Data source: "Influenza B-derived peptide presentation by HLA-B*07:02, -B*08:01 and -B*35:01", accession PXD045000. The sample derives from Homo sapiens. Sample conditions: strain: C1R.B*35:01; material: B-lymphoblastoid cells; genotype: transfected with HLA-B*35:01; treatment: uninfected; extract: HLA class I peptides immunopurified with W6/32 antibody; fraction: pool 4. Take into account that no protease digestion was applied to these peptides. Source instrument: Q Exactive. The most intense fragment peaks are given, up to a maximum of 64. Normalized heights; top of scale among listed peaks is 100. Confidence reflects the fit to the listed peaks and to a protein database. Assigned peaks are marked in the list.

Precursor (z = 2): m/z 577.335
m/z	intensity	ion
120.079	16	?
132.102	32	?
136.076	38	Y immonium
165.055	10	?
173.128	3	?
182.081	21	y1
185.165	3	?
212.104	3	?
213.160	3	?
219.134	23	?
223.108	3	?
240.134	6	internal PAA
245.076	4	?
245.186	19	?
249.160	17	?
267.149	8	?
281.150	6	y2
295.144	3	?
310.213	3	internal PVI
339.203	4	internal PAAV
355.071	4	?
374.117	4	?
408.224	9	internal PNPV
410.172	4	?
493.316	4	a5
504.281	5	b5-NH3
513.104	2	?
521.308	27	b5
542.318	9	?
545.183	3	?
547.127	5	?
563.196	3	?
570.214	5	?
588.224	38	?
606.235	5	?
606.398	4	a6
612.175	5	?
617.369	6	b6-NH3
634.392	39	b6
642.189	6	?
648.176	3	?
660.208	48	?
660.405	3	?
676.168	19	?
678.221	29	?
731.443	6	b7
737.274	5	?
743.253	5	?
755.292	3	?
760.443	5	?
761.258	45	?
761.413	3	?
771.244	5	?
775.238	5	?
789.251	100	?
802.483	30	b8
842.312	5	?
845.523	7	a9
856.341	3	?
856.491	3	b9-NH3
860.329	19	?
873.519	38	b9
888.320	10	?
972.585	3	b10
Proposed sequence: LPNPVIPAAVY
How sure: firm
Formula: C56H88N12O14
Monoisotopic mass: 1152.6543 Da
Intensity explained: 32%
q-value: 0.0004
Protein: Phosphatidylinositol 3-kinase regulatory subunit alpha (PIK3R1, P27986)
Position in protein: 193-203
Taxon: Homo sapiens
Measured neutral mass: 1152.655 Da
Order taken from the database: L1-V5